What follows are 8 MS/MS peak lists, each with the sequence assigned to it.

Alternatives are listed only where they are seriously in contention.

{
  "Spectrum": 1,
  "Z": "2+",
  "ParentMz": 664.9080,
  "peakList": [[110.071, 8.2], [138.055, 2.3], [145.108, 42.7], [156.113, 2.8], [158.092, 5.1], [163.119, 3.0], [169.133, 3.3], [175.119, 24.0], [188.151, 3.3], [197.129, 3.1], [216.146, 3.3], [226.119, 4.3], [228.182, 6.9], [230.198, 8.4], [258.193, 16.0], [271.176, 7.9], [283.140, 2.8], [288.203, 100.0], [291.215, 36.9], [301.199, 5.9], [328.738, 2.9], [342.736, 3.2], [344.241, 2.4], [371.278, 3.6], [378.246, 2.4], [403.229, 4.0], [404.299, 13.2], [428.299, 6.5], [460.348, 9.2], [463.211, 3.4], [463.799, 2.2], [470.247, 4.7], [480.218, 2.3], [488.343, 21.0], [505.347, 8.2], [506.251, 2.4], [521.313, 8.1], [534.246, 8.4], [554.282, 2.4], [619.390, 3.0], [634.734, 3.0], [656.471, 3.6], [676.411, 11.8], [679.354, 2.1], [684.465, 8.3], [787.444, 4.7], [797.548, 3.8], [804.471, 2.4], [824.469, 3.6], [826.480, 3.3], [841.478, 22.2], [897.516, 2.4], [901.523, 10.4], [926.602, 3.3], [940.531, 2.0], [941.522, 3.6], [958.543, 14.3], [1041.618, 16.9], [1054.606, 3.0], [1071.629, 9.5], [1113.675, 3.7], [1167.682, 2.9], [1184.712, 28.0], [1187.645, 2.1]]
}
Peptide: (itraq4)-ILGPQGNTIK(itraq4), very high, 99%
Peak identities:
mz,ion
145.11,cleaved tag
230.20,a1
258.19,b1
283.14,int. GPQ
291.22,y1
371.28,b2
404.30,y2
428.30,b3
505.35,y3
619.39,y4
676.41,y5
787.44,y6-17
804.47,y6
824.47,b7
901.52,y7
940.53,y8-18
941.52,y8-17
958.54,y8
1054.61,y9-17
1071.63,y9

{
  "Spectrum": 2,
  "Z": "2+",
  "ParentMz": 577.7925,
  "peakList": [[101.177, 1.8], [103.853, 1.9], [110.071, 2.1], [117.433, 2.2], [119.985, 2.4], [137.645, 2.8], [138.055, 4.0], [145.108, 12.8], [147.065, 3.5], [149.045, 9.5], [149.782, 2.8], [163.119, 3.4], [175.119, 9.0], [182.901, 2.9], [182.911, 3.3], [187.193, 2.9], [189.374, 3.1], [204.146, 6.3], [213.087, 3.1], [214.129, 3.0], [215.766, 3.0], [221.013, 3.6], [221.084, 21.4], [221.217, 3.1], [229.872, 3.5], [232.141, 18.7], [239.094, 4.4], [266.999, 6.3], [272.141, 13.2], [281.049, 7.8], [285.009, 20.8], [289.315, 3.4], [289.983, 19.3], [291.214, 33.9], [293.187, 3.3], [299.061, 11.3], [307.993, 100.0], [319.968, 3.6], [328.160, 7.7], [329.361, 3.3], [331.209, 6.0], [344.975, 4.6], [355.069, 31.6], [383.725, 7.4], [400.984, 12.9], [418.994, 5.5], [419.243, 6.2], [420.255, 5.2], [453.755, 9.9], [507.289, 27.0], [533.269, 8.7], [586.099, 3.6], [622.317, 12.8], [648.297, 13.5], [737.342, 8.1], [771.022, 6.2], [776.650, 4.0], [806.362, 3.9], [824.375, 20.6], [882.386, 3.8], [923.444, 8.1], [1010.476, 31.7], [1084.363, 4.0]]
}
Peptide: (itraq4)-SVSDDSEK(itraq4), very high, 99%
Peak identities:
mz,ion
145.11,cleaved tag
204.15,a1
232.14,b1
291.21,y1
331.21,b2
420.26,y2
507.29,y3
533.27,b4
622.32,y4
648.30,b5
737.34,y5
806.36,y6-18
824.38,y6
923.44,y7

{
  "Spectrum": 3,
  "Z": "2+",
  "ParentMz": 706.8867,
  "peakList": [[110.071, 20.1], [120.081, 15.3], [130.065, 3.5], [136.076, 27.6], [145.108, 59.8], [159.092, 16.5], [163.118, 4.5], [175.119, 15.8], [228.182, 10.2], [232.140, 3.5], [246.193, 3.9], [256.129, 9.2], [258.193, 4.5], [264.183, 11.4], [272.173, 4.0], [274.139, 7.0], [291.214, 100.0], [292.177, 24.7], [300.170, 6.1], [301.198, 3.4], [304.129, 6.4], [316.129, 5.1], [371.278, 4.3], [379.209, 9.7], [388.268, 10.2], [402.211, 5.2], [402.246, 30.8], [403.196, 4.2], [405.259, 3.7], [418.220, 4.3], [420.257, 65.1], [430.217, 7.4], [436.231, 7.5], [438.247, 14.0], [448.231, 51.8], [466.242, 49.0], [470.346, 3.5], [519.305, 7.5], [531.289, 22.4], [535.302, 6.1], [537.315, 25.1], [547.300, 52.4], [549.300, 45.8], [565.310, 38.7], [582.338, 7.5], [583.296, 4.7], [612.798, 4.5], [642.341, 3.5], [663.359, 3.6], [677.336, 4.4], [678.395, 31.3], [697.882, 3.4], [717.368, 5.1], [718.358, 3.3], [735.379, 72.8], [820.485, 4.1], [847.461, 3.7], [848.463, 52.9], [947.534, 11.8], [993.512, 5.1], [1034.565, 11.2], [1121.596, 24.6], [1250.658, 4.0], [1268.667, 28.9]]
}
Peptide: (itraq4)-FSSVLWEEK(itraq4), very high, 99%
Peak identities:
mz,ion
120.08,imm(F)
145.11,cleaved tag
159.09,imm(W)
256.13,int. SSV-18
264.18,a1
272.17,int. LW-28
274.14,int. SSV
291.21,y1
292.18,b1
300.17,int. LW
316.13,int. WE
379.21,b2
402.25,y2-18
420.26,y2
438.25,a3
448.23,b3-18
466.24,b3
531.29,y3-18
537.32,a4
547.30,b4-18
549.30,y3
565.31,b4
678.40,b5
697.88,prec-18(2+)
717.37,y4-18
718.36,y4-17
735.38,y4
848.46,y5
947.53,y6
993.51,b7
1034.57,y7
1121.60,y8

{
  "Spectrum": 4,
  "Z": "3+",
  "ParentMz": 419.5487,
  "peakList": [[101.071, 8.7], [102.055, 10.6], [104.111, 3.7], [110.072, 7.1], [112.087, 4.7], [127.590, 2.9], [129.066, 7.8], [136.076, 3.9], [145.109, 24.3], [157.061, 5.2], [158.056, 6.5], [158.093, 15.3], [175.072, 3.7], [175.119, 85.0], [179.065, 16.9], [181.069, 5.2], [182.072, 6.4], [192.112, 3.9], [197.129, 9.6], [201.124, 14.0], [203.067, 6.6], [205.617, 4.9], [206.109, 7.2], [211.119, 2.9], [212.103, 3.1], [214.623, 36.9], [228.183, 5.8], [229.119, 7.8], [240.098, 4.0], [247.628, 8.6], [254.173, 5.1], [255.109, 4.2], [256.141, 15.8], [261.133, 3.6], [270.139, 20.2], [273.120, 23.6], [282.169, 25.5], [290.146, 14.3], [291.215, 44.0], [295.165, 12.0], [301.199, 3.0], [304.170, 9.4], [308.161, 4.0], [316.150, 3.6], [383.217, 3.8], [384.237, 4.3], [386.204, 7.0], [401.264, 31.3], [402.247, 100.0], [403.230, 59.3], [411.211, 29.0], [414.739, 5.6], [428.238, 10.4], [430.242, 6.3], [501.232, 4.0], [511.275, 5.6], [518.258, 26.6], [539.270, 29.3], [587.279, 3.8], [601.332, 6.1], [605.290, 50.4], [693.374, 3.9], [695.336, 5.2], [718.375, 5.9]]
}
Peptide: (itraq4)-HEQISDLDR, very high, 99%
Peak identities:
mz,ion
101.07,imm(Q)
102.06,imm(E)
110.07,imm(H)
112.09,imm(R-17)
145.11,cleaved tag
158.09,y1-17
175.07,int. SD-28
175.12,y1
201.12,int. IS
203.07,int. SD
206.11,b2(2+)
229.12,int. DL
254.17,a1
261.13,b3-18(2+)
270.14,b3(2+)
273.12,y2-17
282.17,b1
290.15,y2
316.15,int. ISD
383.22,a2
386.20,y3-17
403.23,y3
411.21,b2
501.23,y4-17
511.28,a3
518.26,y4
539.27,b3
587.28,y5-18
605.29,y5
718.38,y6

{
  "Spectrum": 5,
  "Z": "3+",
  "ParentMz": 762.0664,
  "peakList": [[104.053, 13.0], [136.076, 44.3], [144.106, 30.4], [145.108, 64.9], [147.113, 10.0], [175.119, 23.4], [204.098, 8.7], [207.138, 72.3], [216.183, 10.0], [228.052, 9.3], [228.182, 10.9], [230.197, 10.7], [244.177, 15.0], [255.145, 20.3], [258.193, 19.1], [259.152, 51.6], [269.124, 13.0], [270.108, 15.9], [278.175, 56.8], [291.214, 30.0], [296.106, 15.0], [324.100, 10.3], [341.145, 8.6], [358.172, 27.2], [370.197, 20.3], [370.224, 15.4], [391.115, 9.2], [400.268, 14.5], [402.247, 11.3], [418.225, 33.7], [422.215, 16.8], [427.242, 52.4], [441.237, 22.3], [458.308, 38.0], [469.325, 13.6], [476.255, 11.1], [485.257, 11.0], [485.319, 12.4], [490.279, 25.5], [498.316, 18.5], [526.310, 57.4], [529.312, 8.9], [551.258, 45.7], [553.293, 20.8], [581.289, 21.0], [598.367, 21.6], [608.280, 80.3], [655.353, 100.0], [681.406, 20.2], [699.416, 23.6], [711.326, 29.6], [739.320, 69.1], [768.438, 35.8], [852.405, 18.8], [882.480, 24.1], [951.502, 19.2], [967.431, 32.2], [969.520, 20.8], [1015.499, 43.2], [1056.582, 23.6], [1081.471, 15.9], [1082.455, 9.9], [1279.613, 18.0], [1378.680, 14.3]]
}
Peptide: (itraq4)-GPAGVELNSMQPVK(itraq4)ETPGNA, very high, 99%
Peak identities:
mz,ion
104.05,imm(M)
145.11,cleaved tag
204.10,y2
269.12,int. PGN
341.15,y4-17
358.17,y4
370.22,b3
427.24,b4
469.33,int. PVK(itraq4)
498.32,a5
526.31,b5
598.37,int. PVK(itraq4)E
655.35,b6
699.42,int. PVK(itraq4)ET
768.44,b7
882.48,b8
951.50,b9-18
969.52,b9
1056.58,y9

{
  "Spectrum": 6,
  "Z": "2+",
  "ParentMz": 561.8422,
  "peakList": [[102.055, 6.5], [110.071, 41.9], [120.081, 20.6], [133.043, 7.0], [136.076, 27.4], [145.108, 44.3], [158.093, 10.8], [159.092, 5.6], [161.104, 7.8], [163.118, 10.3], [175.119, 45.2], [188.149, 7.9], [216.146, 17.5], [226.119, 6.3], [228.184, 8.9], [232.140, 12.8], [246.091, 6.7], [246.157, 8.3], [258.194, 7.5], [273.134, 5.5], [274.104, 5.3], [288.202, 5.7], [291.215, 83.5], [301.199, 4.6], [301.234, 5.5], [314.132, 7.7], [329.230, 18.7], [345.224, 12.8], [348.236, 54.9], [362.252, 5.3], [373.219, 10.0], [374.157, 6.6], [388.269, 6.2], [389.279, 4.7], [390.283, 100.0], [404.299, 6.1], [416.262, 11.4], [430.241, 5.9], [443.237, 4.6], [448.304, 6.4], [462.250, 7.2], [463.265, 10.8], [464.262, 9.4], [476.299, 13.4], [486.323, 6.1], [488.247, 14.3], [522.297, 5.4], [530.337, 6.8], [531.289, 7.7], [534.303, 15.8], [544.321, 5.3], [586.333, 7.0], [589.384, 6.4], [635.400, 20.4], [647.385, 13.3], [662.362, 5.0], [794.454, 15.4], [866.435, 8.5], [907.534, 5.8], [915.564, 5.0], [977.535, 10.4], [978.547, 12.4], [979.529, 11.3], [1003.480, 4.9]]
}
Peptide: (itraq4)-AIFLADGK(itraq4), very high, 99%
Peak identities:
mz,ion
120.08,imm(F)
145.11,cleaved tag
188.15,a1
216.15,b1
291.22,y1
301.23,a2
329.23,b2
348.24,y2
448.30,a3
463.27,y3
476.30,b3
534.30,y4
589.38,b4
647.39,y5
794.45,y6
907.53,y7

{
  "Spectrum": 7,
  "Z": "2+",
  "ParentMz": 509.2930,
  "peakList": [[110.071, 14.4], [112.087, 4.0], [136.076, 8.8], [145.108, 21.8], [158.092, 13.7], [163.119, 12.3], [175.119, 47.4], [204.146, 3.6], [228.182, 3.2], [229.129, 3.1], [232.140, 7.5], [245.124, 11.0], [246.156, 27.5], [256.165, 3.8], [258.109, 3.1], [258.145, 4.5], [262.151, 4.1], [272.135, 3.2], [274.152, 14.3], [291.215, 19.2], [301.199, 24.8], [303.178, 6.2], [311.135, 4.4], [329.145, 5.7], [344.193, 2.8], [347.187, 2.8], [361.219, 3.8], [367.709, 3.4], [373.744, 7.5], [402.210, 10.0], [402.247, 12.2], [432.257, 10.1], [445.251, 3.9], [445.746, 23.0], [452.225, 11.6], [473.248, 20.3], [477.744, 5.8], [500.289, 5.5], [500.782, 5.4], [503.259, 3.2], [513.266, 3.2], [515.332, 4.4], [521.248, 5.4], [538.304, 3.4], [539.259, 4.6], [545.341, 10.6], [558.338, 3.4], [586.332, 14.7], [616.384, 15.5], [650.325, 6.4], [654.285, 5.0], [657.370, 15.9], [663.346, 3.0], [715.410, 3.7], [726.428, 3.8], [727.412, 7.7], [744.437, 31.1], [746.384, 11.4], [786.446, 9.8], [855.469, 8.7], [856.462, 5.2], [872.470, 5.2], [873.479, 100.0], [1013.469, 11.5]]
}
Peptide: (itraq4)-EQALAVSR, very high, 99%
Peak identities:
mz,ion
112.09,imm(R-17)
145.11,cleaved tag
158.09,y1-17
175.12,y1
245.12,y2-17
246.16,a1
256.17,int. ALA
258.15,int. AVS
262.15,y2
274.15,b1
344.19,y3-17
361.22,y3
402.21,b2
432.26,y4
445.25,a3
473.25,b3
500.29,prec-18(2+)
500.78,prec-17(2+)
545.34,y5
558.34,a4
586.33,b4
616.38,y6
657.37,b5
726.43,y7-18
727.41,y7-17
744.44,y7

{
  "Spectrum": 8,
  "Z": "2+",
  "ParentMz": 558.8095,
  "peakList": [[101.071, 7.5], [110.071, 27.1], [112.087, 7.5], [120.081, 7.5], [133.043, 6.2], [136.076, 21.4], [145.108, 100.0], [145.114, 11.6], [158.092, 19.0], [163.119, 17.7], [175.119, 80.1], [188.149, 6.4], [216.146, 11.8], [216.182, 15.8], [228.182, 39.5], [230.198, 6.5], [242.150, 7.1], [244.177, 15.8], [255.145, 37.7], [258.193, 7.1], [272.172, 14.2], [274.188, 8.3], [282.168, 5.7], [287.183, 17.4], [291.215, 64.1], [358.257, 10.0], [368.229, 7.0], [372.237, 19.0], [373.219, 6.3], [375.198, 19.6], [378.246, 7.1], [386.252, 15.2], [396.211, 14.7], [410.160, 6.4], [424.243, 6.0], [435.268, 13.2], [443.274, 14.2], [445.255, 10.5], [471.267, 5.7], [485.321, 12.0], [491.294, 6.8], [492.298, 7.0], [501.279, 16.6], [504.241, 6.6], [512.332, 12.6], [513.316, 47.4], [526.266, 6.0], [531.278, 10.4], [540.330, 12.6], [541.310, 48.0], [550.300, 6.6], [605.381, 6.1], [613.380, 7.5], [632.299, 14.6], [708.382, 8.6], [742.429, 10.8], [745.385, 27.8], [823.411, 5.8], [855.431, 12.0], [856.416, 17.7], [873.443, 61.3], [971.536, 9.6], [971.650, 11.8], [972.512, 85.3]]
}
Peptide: (itraq4)-VQLQEAER, very high, 99%
Peak identities:
mz,ion
101.07,imm(Q)
112.09,imm(R-17)
145.11,cleaved tag
158.09,y1-17
175.12,y1
216.18,a1
244.18,b1
372.24,b2
375.20,y3
485.32,b3
504.24,y4
550.30,prec-17(2+)
613.38,b4
632.30,y5
742.43,b5
745.39,y6
855.43,y7-18
856.42,y7-17
873.44,y7

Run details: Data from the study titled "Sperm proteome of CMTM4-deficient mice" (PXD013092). Sample source (organism): Mus musculus. Sample conditions: material: sperm; itraq mix: Cmtm4 knockout and wild type. The peptides come from proteins digested with trypsin. Recorded on Q Exactive.